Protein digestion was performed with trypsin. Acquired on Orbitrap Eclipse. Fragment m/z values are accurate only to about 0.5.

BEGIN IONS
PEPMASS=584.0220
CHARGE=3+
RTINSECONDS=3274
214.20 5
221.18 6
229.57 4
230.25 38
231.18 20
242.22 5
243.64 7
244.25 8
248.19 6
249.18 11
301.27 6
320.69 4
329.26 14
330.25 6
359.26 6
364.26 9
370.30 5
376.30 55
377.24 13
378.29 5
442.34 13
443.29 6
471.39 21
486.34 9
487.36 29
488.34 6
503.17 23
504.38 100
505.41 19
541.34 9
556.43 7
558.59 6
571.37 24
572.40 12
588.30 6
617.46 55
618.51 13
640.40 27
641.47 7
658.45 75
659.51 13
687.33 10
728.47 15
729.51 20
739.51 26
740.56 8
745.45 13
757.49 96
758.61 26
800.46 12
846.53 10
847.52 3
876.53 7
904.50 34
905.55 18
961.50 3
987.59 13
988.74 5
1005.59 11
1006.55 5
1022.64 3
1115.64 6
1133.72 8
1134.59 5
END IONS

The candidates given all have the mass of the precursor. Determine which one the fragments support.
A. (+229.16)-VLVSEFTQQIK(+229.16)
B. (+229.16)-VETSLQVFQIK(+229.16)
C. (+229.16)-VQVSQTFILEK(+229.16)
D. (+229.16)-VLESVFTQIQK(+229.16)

Pick D, (+229.16)-VLESVFTQIQK(+229.16).

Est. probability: 99%
Assigned peaks: 301.27 [a1], 329.26 [b1], 359.26 [y1-NH3], 370.30 [b5-H2O(2+)], 376.30 [y1], 377.24 [y1 isotope], 442.34 [b2], 486.34 [y2-H2O], 487.36 [y2-NH3], 503.17 [b7(2+)], 504.38 [y2], 505.41 [y2 isotope], 571.37 [b3], 572.40 [b3 isotope], 617.46 [y3], 618.51 [y3 isotope], 640.40 [b4-H2O], 641.47 [b4-H2O isotope], 658.45 [b4], 659.51 [b4 isotope], 728.47 [y4-NH3], 739.51 [b5-H2O], 740.56 [b5-H2O isotope], 745.45 [y4], 757.49 [b5], 758.61 [b5 isotope], 846.53 [y5], 847.52 [y5 isotope], 904.50 [b6], 905.55 [b6 isotope], 987.59 [b7-H2O], 988.74 [b7-H2O isotope], 1005.59 [b7], 1006.55 [b7 isotope], 1115.64 [b8-H2O], 1133.72 [b8], 1134.59 [b8 isotope]